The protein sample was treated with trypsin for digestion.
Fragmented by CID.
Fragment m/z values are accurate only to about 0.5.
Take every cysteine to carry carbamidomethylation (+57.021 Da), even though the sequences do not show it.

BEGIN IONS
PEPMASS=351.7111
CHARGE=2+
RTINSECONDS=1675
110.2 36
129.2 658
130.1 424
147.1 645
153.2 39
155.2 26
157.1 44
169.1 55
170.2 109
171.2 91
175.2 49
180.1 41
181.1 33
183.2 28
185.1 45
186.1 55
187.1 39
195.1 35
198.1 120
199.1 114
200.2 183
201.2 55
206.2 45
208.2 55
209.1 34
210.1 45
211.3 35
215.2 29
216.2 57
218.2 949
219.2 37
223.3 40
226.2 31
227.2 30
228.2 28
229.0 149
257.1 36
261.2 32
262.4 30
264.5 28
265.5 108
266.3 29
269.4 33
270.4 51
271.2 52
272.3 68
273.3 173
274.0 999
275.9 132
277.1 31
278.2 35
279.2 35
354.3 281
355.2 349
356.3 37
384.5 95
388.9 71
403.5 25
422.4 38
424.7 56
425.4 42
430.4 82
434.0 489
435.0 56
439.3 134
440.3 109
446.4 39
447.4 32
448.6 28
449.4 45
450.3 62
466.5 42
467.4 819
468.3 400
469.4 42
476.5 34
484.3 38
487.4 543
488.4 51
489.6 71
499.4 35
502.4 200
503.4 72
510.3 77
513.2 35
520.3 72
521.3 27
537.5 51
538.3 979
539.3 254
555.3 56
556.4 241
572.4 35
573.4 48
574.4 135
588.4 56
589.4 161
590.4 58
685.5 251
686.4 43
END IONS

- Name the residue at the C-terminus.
  K = lysine.

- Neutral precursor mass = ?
  Evaluating 2 × (m/z − 1.00728) gives 701.408 Da.

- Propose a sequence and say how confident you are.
  * QSGVLAK (prob. 98%)

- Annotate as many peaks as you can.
    147.1 y1
  218.2 y2
  430.4 y4
  487.4 y5
  574.4 y6
  216.2 b2
  273.3 b3
  556.4 b6
  129.2 y1-H2O
  200.2 y2-H2O
  198.1 b2-H2O
  354.3 b4-H2O
  355.2 b4-NH3
  467.4 b5-H2O
  538.3 b6-H2O
  356.3 b4-NH3 isotope
  488.4 y5 isotope

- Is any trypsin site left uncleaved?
  None.

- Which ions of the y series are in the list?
  y1, y2, y4, y5 and y6.

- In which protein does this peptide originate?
  ATP synthase subunit beta (atpD, Q6MGM7, Bdellovibrio bacteriovorus), residues 201 to 207.

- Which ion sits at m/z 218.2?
  m/z 218.2 is due to y2, that is, the last 2 residues (AK), charge 1+.